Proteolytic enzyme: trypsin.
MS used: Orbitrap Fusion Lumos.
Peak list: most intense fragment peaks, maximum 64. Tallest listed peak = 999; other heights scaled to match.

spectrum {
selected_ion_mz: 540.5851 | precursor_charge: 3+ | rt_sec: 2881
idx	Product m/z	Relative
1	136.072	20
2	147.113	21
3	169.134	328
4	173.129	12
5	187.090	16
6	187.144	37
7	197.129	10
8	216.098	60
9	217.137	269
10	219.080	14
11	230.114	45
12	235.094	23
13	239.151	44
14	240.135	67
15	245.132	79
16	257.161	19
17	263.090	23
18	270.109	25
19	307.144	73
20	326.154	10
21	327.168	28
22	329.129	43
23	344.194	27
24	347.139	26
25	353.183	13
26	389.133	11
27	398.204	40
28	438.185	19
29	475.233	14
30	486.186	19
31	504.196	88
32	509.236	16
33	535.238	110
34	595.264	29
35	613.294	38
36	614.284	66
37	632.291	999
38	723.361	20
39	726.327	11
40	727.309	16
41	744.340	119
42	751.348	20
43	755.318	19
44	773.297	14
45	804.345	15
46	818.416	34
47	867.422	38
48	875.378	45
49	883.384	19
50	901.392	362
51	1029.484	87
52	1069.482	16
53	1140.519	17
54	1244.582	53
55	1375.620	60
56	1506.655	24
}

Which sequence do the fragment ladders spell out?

Neutral precursor mass: 1618.733 Da, from m/z 540.5851 at charge 3+.

y ions: C-terminus first, starting mass water plus a proton (19.018):
y1 147.113: +128.095 = K
y2 307.144: +160.031 = C(+57.02)
y3 438.185: +131.041 = M
y4 535.238: +97.053 = P
y5 632.291: +97.053 = P
y7 804.345: +172.054 = a gap (could be D + G, in either order)
y8 901.392: +97.047 = P
y9 1029.484: +128.092 = K
y11 1244.582: +215.098 = a gap (could be N + T, or Q + S, in either order)
y12 1375.620: +131.038 = M
y13 1506.655: +131.035 = M
Subtract the last y ion from the whole peptide (MH+): 113.09 = L/I

Partial sequence: LMM[gap 215.098]KP[gap 172.054]PPMC[Carbamidomethyl]K. Leu and Ile weigh the same, so both are written L.

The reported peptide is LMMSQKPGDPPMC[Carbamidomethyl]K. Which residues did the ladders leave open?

215.098 = SQ (calculated 215.091)
172.054 = GD (calculated 172.048)
Calculated mass 1618.734 Da; observed 1618.733 Da.

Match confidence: almost certain, 99%
Fragment assignments: y1 147.11 | y2 307.14 | y3 438.19 | y4 535.24 | y5 632.29 | y7 804.35 | y8 901.39 | y9 1029.48 | y11 1244.58 | y12 1375.62 | y13 1506.66 | b2 245.13 | y8-H2O 883.38 | y10-NH3 1140.52 | y11-NH3++ 614.28 | a2 217.14 | int SQ 216.10 | int MS 219.08 | int MM-CO 235.09 | int QK 257.16 | int MM 263.09 | int PGD 270.11 | int PPM 326.15 | int MSQ-H2O 329.13 | int SQK 344.19 | int MSQ 347.14 | int PMC[Carbamidomethyl] 389.13 | int KPGD 398.20 | int MSQK 475.23 | int PPMC[Carbamidomethyl] 486.19